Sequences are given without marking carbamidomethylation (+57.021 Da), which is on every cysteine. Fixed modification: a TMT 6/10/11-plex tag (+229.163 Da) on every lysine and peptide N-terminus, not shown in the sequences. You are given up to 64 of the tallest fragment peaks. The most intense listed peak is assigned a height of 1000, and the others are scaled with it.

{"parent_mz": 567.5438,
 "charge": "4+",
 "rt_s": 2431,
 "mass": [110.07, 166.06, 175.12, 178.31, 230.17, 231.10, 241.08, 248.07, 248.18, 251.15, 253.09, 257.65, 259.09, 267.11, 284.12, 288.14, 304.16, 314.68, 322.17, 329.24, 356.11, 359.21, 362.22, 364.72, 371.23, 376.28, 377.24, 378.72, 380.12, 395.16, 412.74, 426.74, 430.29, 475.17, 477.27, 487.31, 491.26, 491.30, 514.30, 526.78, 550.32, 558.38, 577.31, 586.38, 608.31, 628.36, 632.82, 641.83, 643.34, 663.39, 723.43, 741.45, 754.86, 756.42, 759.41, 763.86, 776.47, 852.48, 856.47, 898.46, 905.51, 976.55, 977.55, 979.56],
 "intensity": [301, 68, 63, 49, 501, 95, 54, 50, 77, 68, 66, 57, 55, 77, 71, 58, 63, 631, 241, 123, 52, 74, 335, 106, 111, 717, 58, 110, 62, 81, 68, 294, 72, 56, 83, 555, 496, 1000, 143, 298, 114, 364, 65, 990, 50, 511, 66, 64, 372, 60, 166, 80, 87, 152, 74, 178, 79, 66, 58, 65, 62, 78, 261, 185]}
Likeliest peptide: VTGVHEEATEEDIHDK, probability 0.99
PTMs: only the fixed ones
Formula: C91[13C]8H157N23[15N]2O35
Calculated monoisotopic mass: 2266.1483 Da
Precursor error: -1.0 ppm
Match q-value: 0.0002
Neutral mass: 2266.146 Da
Termini: one end was not made by the enzyme
Residues whose order the peaks leave open: none
Annotated peaks: 110.07 = immonium H, 230.17 = tag ion, 231.10 = internal TE, 241.08 = internal EE-H2O, 251.15 = internal IH, 253.09 = internal HD, 259.09 = internal EE, 267.11 = internal HE, 314.68 = y3++, 329.24 = b1, 362.22 = b5++, 371.23 = y4++, 376.28 = y1, 426.74 = b6++, 430.29 = b2, 475.17 = internal TEED, 487.31 = b3, 491.26 = b7++, 491.30 = y2, 526.78 = b8++, 558.38 = a4, 577.31 = b9++, 586.38 = b4, 608.31 = y8++, 628.36 = y3, 632.82 = b10-H2O++, 641.83 = b10++, 723.43 = b5, 741.45 = y4, 754.86 = b12-H2O++, 763.86 = b12++, 852.48 = b6, 856.47 = y5

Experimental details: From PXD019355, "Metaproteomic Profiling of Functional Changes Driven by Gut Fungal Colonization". The sample was obtained from Mus musculus. Sample conditions: material: jejunal tissue. The digestion used trypsin. The mass spectrometer used was Orbitrap Fusion Lumos, with HCD as the fragmentation method.